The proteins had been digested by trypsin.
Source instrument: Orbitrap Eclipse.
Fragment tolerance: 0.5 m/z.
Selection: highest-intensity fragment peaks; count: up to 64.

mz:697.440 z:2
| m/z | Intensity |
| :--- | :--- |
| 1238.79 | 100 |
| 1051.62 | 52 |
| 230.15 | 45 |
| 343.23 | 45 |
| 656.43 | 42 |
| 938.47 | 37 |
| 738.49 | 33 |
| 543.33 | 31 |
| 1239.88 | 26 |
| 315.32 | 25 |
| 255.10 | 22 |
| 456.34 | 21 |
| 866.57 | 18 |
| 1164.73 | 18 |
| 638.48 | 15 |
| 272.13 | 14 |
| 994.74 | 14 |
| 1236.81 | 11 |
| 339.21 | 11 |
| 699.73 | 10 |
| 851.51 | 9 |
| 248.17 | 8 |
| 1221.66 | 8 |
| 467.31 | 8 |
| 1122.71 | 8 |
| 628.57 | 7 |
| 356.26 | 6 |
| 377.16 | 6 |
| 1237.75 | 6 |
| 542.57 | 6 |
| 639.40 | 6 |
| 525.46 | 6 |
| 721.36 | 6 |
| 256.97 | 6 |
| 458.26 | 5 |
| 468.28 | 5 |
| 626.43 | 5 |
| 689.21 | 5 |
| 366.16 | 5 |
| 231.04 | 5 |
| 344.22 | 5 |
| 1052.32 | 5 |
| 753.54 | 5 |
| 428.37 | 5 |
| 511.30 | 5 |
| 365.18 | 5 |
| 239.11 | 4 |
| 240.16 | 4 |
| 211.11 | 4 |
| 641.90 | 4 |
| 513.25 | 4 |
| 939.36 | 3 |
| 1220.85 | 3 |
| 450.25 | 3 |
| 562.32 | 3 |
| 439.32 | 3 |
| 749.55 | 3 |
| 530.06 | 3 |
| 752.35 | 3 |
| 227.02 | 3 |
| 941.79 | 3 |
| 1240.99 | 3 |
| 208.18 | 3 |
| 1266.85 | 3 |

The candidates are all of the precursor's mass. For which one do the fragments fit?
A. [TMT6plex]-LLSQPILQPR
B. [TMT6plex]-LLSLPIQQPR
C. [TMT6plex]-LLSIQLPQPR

[TMT6plex]-LLSLPIQQPR, labeled B.

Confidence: 99%
Ion assignments: y2-17 at 255.10, y2 at 272.13, a1 at 315.32, b1 at 343.23, a2 at 428.37, b2-17 at 439.32, b2 at 456.34, y4-17 at 511.30, b3-18 at 525.46, b3 at 543.33, a4 at 628.57, b4-18 at 638.48, b4 at 656.43, y6-17 at 721.36, y6 at 738.49, b5 at 753.54, y7 at 851.51, b6 at 866.57, y8 at 938.47, y8 isotope at 939.36, b7 at 994.74, y9 at 1051.62, b8 at 1122.71